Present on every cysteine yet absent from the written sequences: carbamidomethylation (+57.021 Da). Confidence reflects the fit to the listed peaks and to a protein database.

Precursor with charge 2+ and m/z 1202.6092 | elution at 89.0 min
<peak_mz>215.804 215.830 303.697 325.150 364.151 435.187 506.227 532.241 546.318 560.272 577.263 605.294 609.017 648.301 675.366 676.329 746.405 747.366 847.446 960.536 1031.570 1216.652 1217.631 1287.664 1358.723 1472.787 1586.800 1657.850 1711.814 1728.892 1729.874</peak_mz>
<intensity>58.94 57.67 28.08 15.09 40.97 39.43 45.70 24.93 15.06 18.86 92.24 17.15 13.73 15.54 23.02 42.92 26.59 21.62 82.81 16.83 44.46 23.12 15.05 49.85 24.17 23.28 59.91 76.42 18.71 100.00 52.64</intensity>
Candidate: AAYEAAVAANNAANAALTAENTAIK (0.99)
Modified residues: none
Calculated monoisotopic mass: 2403.2030 Da
Precursor error: +0.3 ppm
Bond coverage: 15 of 24
Measured neutral mass: 2403.204 Da
Order not fixed by the main ion series: A1-E4, N14-A15, N21-K25
Fragment matches:
  364.151 int. AYE
  435.187 b(4)
  506.227 b(5)
  546.318 y(5)
  577.263 b(6)
  675.366 y(6)
  676.329 b(7)
  746.405 y(7)
  747.366 b(8)
  847.446 y(8)
  960.536 y(9)
  1031.570 y(10)
  1216.652 y(12)
  1358.723 y(14)
  1472.787 y(15)
  1586.800 y(16)
  1657.850 y(17)
  1711.814 b(19)-H2O
  1728.892 y(18)
  1729.874 b(19)

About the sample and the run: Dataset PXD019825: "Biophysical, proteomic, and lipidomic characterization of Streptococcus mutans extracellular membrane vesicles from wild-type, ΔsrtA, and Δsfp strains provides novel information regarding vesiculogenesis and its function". Sample source (organism): Streptococcus mutans serotype C. Recorded for this sample: material: cytoplasmic membrane; medium: Terleckyj defined medium; genotype: srtA deletion. The proteins underwent trypsin digestion. Instrument for these spectra: Q Exactive HF.